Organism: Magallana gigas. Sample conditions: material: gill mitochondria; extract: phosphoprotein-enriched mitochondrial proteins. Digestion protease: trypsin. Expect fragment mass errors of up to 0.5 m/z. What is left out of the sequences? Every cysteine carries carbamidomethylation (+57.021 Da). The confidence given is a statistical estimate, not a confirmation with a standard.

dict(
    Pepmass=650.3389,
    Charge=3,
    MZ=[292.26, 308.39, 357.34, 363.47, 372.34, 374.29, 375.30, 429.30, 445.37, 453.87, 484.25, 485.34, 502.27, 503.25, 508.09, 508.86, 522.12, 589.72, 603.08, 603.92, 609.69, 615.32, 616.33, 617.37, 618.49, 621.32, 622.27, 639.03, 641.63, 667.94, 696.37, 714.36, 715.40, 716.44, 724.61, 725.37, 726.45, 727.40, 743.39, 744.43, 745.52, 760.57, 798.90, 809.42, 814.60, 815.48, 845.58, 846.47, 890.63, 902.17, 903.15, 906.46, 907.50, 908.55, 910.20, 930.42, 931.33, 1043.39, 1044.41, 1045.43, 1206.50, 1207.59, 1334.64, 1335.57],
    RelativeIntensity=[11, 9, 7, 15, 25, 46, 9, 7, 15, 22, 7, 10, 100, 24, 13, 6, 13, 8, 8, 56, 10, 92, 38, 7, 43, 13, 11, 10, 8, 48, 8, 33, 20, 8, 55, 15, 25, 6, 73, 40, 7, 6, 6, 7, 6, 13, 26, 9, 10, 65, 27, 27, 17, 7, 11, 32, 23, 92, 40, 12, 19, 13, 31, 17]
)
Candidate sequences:
1) IGEEWVTDLYQLQNLK, 99%
Mass error: +0.3 ppm
Bond coverage: 11 of 15
Neutral mass: 1947.995 Da
Labelled peaks: 374.29 y3 | 502.27 y4 | 615.32 y5 | 743.39 y6 | 372.34 y6++ | 906.46 y7 | 453.87 y7++ | 618.49 y10++ | 429.30 b4 | 714.36 b6 | 815.48 b7 | 930.42 b8 | 1043.39 b9 | 522.12 b9++ | 1206.50 b10 | 603.92 b10++ | 724.61 b12++ | 845.58 b14++ | 902.17 b15++ | 484.25 y4-H2O | 485.34 y4-NH3 | 726.45 y6-NH3 | 696.37 b6-H2O | 308.39 y5++ or b5++ | 667.94 b11++ or y11++ | 1334.64 b11 or y11 | 375.30 y3 M+1 | 503.25 y4 M+1 | 616.33 y5 M+1 | 727.40 y6-NH3 M+1 | 744.43 y6 M+1 | 907.50 y7 M+1 | 931.33 b8 M+1 | 1044.41 b9 M+1 | 1207.59 b10 M+1